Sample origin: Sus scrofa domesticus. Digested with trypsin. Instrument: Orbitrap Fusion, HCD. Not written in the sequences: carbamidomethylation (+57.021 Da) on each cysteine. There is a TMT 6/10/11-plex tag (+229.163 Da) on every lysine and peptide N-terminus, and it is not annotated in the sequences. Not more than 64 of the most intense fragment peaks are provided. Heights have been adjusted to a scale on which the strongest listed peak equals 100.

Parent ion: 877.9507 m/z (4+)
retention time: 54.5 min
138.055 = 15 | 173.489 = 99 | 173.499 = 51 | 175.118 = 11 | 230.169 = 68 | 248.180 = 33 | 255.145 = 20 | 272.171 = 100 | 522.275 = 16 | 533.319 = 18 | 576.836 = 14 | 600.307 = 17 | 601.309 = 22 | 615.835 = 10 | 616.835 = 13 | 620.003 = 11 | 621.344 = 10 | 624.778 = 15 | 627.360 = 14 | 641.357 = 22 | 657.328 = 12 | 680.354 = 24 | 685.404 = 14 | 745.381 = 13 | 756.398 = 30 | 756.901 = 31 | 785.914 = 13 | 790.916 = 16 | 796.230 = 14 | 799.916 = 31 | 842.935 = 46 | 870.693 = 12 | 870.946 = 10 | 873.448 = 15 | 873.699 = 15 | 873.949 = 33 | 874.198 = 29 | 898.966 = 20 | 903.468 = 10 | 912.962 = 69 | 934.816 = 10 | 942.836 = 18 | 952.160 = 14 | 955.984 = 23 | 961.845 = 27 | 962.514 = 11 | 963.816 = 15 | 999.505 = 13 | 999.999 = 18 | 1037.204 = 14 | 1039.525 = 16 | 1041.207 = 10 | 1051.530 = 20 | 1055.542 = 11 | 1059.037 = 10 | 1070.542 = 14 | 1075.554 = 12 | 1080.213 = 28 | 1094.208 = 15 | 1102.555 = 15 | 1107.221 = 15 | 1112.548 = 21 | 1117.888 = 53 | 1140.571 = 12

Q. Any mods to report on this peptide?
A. No, none.

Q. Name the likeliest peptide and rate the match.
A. YEVSKSETESPEPVEESKEQQEPR
Probability: 99%
Next best: nothing close

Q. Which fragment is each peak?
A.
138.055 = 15 [?] | 173.489 = 99 [?] | 173.499 = 51 [?] | 175.118 = 11 [y1] | 230.169 = 68 [tag ion] | 248.180 = 33 [?] | 255.145 = 20 [y2-NH3] | 272.171 = 100 [y2] | 522.275 = 16 [b2] | 533.319 = 18 [b5(2+)] | 576.836 = 14 [b6(2+)] | 600.307 = 17 [?] | 601.309 = 22 [?] | 615.835 = 10 [y8(2+)] | 616.835 = 13 [?] | 620.003 = 11 [?] | 621.344 = 10 [b3] | 624.778 = 15 [?] | 627.360 = 14 [?] | 641.357 = 22 [b7(2+)] | 657.328 = 12 [y5] | 680.354 = 24 [y9(2+)] | 685.404 = 14 [?] | 745.381 = 13 [?] | 756.398 = 30 [b9(2+)] | 756.901 = 31 [b9(2+)+i] | 785.914 = 13 [?] | 790.916 = 16 [b10-H2O(2+)] | 796.230 = 14 [?] | 799.916 = 31 [b10(2+)] | 842.935 = 46 [y12(2+)] | 870.693 = 12 [?] | 870.946 = 10 [?] | 873.448 = 15 [prec-H2O(4+)] | 873.699 = 15 [prec-NH3(4+)] | 873.949 = 33 [prec-NH3(4+)+i] | 874.198 = 29 [prec-NH3(4+)+2i] | 898.966 = 20 [?] | 903.468 = 10 [?] | 912.962 = 69 [b12(2+)] | 934.816 = 10 [?] | 942.836 = 18 [?] | 952.160 = 14 [?] | 955.984 = 23 [y14(2+)] | 961.845 = 27 [?] | 962.514 = 11 [?] | 963.816 = 15 [?] | 999.505 = 13 [y15(2+)] | 999.999 = 18 [y15(2+)+i] | 1037.204 = 14 [?] | 1039.525 = 16 [y23(3+)] | 1041.207 = 10 [?] | 1051.530 = 20 [?] | 1055.542 = 11 [?] | 1059.037 = 10 [?] | 1070.542 = 14 [?] | 1075.554 = 12 [b15(2+)] | 1080.213 = 28 [?] | 1094.208 = 15 [?] | 1102.555 = 15 [?] | 1107.221 = 15 [?] | 1112.548 = 21 [?] | 1117.888 = 53 [?] | 1140.571 = 12 [?]